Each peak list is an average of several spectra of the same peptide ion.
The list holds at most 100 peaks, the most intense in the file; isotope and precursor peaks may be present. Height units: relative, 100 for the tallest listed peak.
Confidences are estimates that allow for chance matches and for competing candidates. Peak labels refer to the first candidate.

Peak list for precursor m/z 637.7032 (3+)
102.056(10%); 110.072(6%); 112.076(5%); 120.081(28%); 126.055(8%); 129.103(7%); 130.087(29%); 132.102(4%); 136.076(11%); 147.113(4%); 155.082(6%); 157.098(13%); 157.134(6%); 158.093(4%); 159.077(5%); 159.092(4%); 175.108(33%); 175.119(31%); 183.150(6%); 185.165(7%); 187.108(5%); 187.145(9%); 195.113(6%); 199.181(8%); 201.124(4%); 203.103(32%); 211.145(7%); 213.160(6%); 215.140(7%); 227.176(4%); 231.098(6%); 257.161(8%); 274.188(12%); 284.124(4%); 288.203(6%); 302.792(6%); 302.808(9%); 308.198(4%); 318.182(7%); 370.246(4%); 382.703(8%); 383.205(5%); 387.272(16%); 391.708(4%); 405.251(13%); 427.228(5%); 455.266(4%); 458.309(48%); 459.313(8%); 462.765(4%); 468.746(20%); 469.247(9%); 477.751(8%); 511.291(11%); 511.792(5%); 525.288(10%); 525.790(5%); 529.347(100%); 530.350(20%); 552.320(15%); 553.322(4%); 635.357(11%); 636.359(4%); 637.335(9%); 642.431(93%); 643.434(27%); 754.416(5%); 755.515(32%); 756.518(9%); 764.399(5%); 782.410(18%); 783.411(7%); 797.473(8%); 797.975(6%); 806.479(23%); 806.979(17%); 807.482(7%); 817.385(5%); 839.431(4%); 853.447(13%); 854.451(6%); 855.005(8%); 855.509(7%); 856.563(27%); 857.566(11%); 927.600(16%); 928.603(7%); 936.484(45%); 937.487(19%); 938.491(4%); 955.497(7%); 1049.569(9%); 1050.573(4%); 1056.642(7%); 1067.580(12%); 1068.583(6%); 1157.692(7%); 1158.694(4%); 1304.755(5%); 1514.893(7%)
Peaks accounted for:
y1 +R 175.119
y2 +V 274.188
y3 +L 387.272
y4 +A 458.309
y5 +A 529.347
y6 +L 642.431
y7 +L 755.515
y8 +T 856.563
y9 +A 927.600
y10 +E 1056.642
y11 +T 1157.692
y12 +F 1304.755
y14 +PL 1514.893
y15++ +P 806.479
y16++ +P 855.005
b2 +TT 203.103
b7 754.416
y1-NH3 158.093
y2-NH3 257.161
y3-NH3 370.246
y15-H2O++ 797.473
a2 175.108
PL-CO internal 183.150
LV-CO internal 185.165
TL-CO internal 187.145
PP internal 195.113
LL-CO internal 199.181
PL internal 211.145
LV internal 213.160
TL internal 215.140
LL internal 227.176
TE internal 231.098
PPL internal 308.198
PPPL internal 405.251
PPLF internal 455.266
PPPLF internal 552.320
imm E 102.056
imm F 120.081
y4 isotope 459.313
y5 isotope 530.350
PPPLF internal isotope 553.322
y6 isotope 643.434
y7 isotope 756.518
y15-H2O++ isotope 797.975
y15++ isotope 806.979
y15++ 2nd isotope 807.482
y16++ isotope 855.509
y8 isotope 857.566
y9 isotope 928.603
y11 isotope 1158.694
ID: TTPPPLFTEATLLAALVR [very high]
Modified residues: none
Explained intensity: 65%

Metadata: The biological source of the sample is Escherichia coli. Dissociation method: HCD.